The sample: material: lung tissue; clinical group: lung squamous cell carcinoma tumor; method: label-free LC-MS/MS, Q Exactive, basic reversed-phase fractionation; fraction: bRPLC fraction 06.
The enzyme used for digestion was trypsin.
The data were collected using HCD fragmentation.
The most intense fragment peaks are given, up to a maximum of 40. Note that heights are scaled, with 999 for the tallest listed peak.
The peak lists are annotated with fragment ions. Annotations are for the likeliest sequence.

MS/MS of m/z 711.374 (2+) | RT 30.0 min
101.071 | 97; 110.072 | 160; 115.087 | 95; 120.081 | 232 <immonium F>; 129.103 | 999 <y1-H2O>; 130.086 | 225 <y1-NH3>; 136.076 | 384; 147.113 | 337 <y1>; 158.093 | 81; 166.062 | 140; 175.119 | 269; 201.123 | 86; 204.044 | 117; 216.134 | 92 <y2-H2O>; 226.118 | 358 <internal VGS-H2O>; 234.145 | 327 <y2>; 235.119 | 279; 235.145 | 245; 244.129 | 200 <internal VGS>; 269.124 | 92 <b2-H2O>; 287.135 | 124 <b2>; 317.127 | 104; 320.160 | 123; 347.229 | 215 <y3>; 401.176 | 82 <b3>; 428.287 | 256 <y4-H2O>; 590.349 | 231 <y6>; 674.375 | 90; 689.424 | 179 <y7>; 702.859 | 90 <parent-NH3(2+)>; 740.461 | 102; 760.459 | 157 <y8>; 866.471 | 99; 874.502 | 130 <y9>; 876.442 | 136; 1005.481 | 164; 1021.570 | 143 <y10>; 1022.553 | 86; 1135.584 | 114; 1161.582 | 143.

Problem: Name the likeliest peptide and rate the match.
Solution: (+43.01)-DKNFNAVGSVLSK (99%)

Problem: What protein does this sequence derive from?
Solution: Vacuolar protein sorting-associated protein 33A (VPS33A, Q96AX1), residues 301 to 313.